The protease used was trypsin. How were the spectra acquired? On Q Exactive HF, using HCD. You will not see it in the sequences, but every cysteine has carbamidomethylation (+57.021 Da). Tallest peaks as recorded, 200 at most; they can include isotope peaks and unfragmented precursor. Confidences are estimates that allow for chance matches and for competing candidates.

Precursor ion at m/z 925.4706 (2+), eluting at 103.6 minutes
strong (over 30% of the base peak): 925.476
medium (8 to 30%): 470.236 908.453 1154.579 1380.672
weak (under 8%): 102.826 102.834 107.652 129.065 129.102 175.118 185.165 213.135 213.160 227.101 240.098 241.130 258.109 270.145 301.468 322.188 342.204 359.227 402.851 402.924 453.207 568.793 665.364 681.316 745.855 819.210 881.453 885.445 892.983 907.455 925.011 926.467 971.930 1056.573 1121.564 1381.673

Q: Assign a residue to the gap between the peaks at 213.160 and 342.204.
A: Between the peaks lies a gap of 129.044, matching glutamate (E), for which the residue mass is 129.043.

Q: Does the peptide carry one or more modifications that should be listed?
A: None.

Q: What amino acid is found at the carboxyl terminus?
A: Arginine [R].

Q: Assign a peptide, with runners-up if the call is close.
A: LVEQPEPATGYTLEFR
ID confidence: very high

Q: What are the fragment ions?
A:
precursor++	925.476
y12	1380.672
y10	1154.579
b2	213.160
a2	185.165
y12 isotope	1381.673
y7	885.445
b3	342.204
y1	175.118
y2	322.188
y10-H2O++	568.793
y5	665.364
y13-H2O++	745.855
int. PAT	270.145

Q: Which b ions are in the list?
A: b2 and b3.